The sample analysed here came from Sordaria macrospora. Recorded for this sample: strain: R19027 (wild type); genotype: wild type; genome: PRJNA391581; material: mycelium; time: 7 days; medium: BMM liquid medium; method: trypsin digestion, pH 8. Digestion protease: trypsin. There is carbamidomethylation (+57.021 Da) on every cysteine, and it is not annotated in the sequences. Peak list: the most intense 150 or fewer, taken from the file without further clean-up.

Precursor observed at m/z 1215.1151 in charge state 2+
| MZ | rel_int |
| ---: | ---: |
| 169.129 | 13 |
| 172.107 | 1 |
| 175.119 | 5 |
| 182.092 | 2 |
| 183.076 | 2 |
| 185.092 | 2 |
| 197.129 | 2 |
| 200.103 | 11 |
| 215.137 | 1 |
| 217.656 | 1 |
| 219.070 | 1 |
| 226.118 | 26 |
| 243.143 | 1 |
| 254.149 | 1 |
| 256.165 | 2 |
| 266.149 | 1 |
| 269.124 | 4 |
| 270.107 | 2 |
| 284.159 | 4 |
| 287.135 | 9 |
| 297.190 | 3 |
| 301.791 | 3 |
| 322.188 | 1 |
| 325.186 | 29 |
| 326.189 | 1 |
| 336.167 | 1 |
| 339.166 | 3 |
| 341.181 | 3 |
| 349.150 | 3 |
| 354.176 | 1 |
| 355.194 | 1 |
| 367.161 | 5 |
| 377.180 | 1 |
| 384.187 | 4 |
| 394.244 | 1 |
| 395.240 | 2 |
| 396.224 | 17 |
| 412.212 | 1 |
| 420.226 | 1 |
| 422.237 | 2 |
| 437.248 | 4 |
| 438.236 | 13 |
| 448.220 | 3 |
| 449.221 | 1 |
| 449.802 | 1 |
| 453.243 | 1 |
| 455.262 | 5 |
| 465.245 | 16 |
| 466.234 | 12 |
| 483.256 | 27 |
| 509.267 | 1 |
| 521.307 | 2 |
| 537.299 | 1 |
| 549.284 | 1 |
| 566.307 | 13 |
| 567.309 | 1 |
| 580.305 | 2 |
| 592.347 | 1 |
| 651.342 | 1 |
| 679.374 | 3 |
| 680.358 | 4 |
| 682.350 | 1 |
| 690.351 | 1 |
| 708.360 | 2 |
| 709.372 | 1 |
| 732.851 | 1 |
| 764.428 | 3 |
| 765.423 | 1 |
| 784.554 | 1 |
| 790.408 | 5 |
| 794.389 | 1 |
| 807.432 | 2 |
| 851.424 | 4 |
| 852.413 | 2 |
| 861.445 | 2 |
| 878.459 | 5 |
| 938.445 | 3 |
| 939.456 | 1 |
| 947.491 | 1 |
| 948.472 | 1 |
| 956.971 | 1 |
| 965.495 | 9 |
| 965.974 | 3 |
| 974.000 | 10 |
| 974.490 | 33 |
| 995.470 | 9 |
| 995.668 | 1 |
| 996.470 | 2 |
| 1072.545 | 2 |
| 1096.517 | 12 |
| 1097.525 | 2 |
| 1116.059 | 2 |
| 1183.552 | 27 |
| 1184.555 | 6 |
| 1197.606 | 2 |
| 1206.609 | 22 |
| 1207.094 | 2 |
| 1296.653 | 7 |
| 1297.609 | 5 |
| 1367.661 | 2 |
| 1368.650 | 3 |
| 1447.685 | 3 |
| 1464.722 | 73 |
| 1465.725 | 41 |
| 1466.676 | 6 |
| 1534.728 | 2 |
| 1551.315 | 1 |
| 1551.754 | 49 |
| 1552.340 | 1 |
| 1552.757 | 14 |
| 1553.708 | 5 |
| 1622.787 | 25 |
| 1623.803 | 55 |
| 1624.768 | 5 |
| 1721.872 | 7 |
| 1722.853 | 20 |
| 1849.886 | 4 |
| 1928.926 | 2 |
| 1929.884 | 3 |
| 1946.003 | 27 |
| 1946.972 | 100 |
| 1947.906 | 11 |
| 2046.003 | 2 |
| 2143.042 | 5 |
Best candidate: QASPVPQVASPALSTGSGNNPFFR - 0.99
Modifications: none
Chemical formula: C107H165N31O34
Monoisotopic mass: 2428.2135 Da
Cleavages seen: 21 of 23
From protein: EDE1 protein (SMACR_08160, A0A8S8ZCT8)
Fragment annotation: 1946.972: y19, 1464.722: y14, 1551.754: y15, 1465.725: y14 isotope, 325.186: int(VPQ), 1183.552: y11, 483.256: b5, 226.118: int(PQ), 1622.787: y16, 1206.609: prec-NH3++, 396.224: int(PQVA), 465.245: b5-H2O, 1552.757: y15 isotope, 566.307: y4, 1096.517: y10, 466.234: b5-NH3, 200.103: b2, 974.000: y19++, 995.470: y9, 965.495: b10, 287.135: b3, 1721.872: y17, 1296.653: y12, 1184.555: y11 isotope, 790.408: b8-NH3, 455.262: a5, 175.119: y1, 367.161: b4-NH3, 878.459: b9, 384.187: b4, 851.424: y7, 680.358: y5, 284.159: int(SPV), 1849.886: y18, 269.124: b3-H2O, 1447.685: y14-NH3, 938.445: y8, 521.307: int(PVPQV), 422.237: int(PVPQ), 185.092: int(SP), 270.107: b3-NH3, 708.360: b7, 1097.525: y10 isotope, 1367.661: y13, 861.445: y17++, 1928.926: y19-H2O, 2046.003: y20, 807.432: b8, 1534.728: y15-NH3, 183.076: b2-NH3, 197.129: int(PV), 182.092: b2-H2O, 996.470: y9 isotope, 580.305: b6, 852.413: y17-H2O++, 690.351: b7-H2O, 322.188: y2, 592.347: int(PVPQVA), 947.491: b10-H2O, 549.284: y4-NH3, 266.149: int(SPV-H2O), 172.107: a2, 794.389: y6, 732.851: y14++, 948.472: b10-NH3, 567.309: y4 isotope, 326.189: int(VPQ) isotope, 939.456: y8 isotope